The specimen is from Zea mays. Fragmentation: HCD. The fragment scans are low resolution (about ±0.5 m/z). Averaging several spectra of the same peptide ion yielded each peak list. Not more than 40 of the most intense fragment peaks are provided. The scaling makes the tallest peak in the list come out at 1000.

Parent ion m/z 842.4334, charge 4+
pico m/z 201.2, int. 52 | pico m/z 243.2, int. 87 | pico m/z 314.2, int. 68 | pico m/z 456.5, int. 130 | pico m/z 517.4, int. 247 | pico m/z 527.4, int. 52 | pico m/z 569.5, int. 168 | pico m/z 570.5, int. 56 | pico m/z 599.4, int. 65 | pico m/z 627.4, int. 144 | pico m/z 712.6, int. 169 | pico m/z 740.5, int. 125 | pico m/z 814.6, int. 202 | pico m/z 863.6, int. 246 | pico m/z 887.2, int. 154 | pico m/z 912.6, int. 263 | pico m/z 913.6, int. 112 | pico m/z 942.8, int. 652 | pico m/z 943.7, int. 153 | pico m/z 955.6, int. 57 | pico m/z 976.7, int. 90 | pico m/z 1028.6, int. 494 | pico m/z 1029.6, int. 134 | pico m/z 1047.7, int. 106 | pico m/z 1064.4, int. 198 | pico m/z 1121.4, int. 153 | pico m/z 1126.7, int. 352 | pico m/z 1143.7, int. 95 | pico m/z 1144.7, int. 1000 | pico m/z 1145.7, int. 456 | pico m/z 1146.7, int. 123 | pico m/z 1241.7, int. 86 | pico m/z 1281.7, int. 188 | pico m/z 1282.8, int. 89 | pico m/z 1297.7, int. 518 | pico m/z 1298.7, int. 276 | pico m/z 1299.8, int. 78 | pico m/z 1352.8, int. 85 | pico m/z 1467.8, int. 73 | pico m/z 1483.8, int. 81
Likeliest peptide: RIWLDEVDVNGWLEAFAAHPAIGTTSPSVSK (prob. 0.99)
Theoretical neutral mass: 3365.7044 Da; Backbone bonds with an ion: 14 of 30; Residues the ladder does not order: R1-W3, D5-V7, D8-V9, L13-F16, I22-S26, P27-K31
Interpreted peaks: {"y5": 517.4, "y10": 976.7, "y11": 1047.7, "y12": 1144.7, "y13": 1281.7, "y14": 1352.8, "y15++": 712.6, "y19++": 942.8, "y21++": 1064.4, "y22++": 1121.4, "b3": 456.5, "b4": 569.5, "b7": 912.6, "b9": 1126.7, "b11": 1297.7, "b12": 1483.8, "y9 or b14++": 863.6, "b4 isotope": 570.5, "b7 isotope": 913.6, "y12 isotope": 1145.7, "y13 isotope": 1282.8, "b11 isotope": 1298.7}